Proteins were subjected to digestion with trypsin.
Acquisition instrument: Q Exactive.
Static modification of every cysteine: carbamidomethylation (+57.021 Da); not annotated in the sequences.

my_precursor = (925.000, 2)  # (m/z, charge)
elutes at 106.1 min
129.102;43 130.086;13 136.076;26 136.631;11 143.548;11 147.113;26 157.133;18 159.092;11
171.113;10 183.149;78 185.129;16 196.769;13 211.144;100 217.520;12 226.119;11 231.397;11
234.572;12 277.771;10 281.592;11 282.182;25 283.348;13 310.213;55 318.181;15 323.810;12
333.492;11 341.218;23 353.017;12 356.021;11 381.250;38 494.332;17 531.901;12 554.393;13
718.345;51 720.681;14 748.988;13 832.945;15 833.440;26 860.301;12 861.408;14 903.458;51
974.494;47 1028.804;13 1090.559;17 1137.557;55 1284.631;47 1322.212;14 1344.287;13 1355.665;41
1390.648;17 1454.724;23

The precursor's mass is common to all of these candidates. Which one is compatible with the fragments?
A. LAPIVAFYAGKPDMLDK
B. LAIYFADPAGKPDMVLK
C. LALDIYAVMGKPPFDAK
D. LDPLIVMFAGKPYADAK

Answer: A
Matched b and y fragment ions: 12 for A, 3 for B, 3 for C and 1 for D.

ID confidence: very strong
Fragment assignments: 129.10 is y1-H2O, 130.09 is y1-NH3, 136.08 is Imm-Y, 147.11 is y1, 157.13 is a2, 185.13 is b2, 282.18 is b3, 310.21 is int(PIV), 318.18 is int(VAF), 381.25 is int(APIV), 494.33 is b5, 718.35 is y6, 832.95 is y15++, 833.44 is y15++ isotope, 903.46 is y8, 974.49 is y9, 1137.56 is y10, 1284.63 is y11, 1355.67 is y12, 1454.72 is y13